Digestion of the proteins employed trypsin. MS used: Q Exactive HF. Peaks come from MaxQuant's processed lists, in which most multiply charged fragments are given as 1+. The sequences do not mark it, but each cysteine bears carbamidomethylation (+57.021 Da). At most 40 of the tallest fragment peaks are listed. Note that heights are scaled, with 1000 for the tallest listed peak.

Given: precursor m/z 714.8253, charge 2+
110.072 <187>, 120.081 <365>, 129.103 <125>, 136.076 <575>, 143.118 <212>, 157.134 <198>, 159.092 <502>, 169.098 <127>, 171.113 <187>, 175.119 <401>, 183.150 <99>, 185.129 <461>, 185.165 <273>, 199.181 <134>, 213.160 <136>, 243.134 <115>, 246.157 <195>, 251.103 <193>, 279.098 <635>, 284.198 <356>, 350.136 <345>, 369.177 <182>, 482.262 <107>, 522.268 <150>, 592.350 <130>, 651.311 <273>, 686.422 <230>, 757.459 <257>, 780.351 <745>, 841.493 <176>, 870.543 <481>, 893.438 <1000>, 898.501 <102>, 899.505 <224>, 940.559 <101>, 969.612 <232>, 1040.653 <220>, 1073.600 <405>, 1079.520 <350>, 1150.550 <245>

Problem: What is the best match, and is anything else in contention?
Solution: YDAWLEEFEAR (very strong)

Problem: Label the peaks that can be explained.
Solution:
imm. F: 120.08
imm. Y: 136.08
imm. W: 159.09
y1: 175.12
LE internal: 243.13
y2: 246.16
a2: 251.10
b2: 279.10
b3: 350.14
y4: 522.27
y5: 651.31
y6: 780.35
y7: 893.44
y8: 1079.52
y9: 1150.55

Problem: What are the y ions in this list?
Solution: y1, y2, y4, y5, y6, y7, y8 and y9.